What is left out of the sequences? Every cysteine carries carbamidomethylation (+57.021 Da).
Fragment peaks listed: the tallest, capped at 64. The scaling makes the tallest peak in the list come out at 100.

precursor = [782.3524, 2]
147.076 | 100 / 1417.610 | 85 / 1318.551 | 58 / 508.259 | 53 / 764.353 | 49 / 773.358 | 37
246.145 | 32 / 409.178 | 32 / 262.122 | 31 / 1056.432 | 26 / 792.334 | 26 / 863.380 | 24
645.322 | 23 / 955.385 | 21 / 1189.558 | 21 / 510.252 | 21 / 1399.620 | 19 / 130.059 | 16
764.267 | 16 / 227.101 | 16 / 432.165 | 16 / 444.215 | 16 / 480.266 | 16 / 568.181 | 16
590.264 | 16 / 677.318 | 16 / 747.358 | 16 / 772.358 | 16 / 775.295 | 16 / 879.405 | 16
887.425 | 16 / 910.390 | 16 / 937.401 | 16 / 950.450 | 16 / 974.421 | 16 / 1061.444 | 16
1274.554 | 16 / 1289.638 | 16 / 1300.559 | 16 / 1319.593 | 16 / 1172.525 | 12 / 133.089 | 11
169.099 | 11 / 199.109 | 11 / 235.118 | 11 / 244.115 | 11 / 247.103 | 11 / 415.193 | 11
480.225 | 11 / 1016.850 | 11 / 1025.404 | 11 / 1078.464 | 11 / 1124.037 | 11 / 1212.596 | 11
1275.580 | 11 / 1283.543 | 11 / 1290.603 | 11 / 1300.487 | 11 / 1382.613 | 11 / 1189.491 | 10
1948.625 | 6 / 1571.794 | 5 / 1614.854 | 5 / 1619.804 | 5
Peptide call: GFGFVTYDSSQEVQ
Confidence: near certain
Modified residues: none; Molecular formula: C70H98N16O25; Matched intensity: 52%; Specificity: one end was not made by the enzyme; Residues whose order the peaks leave open: G1-G3
Fragment ions: y1 = 147.08; y2 = 246.15; b3 = 262.12; b4 = 409.18; b5 = 508.26; y5 = 590.26; y6 = 677.32; b7 = 772.36; parent-H2O²⁺ = 773.36; y7-NH3 = 775.30; y7 = 792.33; y8-H2O = 937.40; y8 = 955.39; b9 = 974.42; y9 = 1056.43; b10 = 1061.44; b11 = 1189.49; b12-H2O = 1300.56; b12 = 1318.55; b13-H2O = 1399.62; b13 = 1417.61

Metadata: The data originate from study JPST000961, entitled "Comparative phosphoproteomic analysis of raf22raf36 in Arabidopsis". Taxonomy: Arabidopsis thaliana. Proteins were cut into peptides with trypsin. Spectra from TripleTOF 5600.